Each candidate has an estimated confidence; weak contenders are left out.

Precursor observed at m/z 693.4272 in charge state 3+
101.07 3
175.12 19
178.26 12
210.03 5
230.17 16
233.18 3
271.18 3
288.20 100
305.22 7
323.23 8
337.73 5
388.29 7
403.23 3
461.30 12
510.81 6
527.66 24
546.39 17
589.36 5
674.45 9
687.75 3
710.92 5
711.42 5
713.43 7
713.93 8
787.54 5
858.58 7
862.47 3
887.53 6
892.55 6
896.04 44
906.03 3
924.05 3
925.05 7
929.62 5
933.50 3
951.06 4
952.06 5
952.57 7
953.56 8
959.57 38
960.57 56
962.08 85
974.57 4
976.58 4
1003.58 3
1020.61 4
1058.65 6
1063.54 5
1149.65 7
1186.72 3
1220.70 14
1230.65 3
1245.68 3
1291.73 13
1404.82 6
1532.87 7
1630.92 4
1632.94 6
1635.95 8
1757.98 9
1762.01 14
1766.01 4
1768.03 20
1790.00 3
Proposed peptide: LK(+304.21)QLAAEQGK(+304.21)DIR
Estimated probability: 99%
Modified residues: a TMTpro tag on K2 and a TMTpro tag on K10
Chemical formula: C79[13C]14H162N22[15N]4O26
Theoretical neutral mass: 2077.2505 Da
Explained intensity: 43%
Protein's organism: Mus musculus
Neutral mass: 2077.260 Da
Assigned peaks: 101.07 [Imm-Q], 175.12 [y1], 271.18 [y2-NH3], 288.20 [y2], 305.22 [cleaved tag], 337.73 [b3++], 403.23 [y3], 510.81 [y6++], 546.39 [b2], 674.45 [b3], 687.75 [parent-NH3+++], 787.54 [b4], 858.58 [b5], 887.53 [b11-NH3++], 892.55 [y5], 896.04 [b11++], 929.62 [b6], 952.57 [b12++], 1003.58 [y6-NH3], 1020.61 [y6], 1058.65 [b7], 1149.65 [y7], 1186.72 [b8], 1220.70 [y8], 1291.73 [y9], 1404.82 [y10], 1532.87 [y11]

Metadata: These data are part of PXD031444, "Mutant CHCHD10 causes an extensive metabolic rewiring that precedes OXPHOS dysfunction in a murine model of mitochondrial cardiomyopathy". The material is from Mus musculus. Conditions of this sample: material: heart. Digestion: trypsin. The measurements used Orbitrap Fusion Lumos as the mass spectrometer and HCD for fragmentation.